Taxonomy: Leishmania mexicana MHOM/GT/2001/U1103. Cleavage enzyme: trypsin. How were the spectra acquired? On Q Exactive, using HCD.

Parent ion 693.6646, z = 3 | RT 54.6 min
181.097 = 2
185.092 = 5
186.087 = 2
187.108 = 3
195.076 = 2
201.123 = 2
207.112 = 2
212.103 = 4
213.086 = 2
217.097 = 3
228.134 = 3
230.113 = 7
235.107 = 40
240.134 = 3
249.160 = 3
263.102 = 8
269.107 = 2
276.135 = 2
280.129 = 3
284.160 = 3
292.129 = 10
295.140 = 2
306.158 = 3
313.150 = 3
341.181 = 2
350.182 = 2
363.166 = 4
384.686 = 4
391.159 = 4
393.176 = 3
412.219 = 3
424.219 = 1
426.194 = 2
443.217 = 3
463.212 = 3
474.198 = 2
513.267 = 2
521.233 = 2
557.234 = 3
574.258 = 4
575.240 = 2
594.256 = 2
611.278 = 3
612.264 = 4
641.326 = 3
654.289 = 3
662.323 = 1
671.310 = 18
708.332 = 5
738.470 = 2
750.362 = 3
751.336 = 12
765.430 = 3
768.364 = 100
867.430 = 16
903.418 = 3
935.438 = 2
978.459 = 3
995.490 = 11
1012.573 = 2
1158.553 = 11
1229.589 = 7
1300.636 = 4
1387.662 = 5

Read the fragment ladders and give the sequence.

Converting the precursor at m/z 693.6646 (3+) to neutral mass gives 2077.972 Da.

y ions, from the C-terminus, starting at water plus a proton (19.018):
y2 306.158: +287.140 = perhaps M + R, or T + W (order unknown)
y3 443.217: +137.059 = H
y4 574.258: +131.041 = M
y5 671.310: +97.052 = P
y6 768.364: +97.054 = P
y7 867.430: +99.066 = V
y8 995.490: +128.060 = Q
y9 1158.553: +163.063 = Y
y10 1229.589: +71.036 = A
y11 1300.636: +71.047 = A
y12 1387.662: +87.026 = S
The last y ion falls 691.32 short of MH+, which corresponds to a stretch of undetermined residues

Start at 1.007 (a proton) and follow the b series from the N-terminus:
b2 263.102: +262.095 = perhaps D + F, or M + M (order unknown)
b3 391.159: +128.057 = Q

Given the precursor mass, the b ion at 391.159 and the y ion at 1387.662 break bonds that are 301.17 apart: a stretch of undetermined residues

These steps get as far as (262.095 Da)Q(301.17 Da)SAAYQVPPMH(287.140 Da), leaving the gaps open.

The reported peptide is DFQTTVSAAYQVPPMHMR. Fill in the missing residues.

Gap 262.095 -> DF (262.095)
Gap 301.17 -> TTV (301.164)
Gap 287.140 -> MR (287.142)
Calculated mass 2077.971 Da; observed 2077.972 Da.

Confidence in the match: almost certain
Peak annotations:
ion	m/z
y2	306.158
y3	443.217
y4	574.258
y5	671.310
y6	768.364
y6^2+	384.686
y7	867.430
y8	995.490
y9	1158.553
y10	1229.589
y11	1300.636
y12	1387.662
b2	263.102
b3	391.159
y3-NH3	426.194
y4-NH3	557.234
y5-NH3	654.289
y6-NH3	751.336
y8-NH3	978.459
b4-H2O	474.198
b5-H2O	575.240
b9-H2O	903.418
a2	235.107
a3	363.166
int. VS	187.108
int. TV	201.123
int. QT-H2O	212.103
int. QV	228.134
int. QT	230.113
int. MH	269.107
int. FQ	276.135
int. YQ	292.129
int. SAAY	393.176
int. PPMH	463.212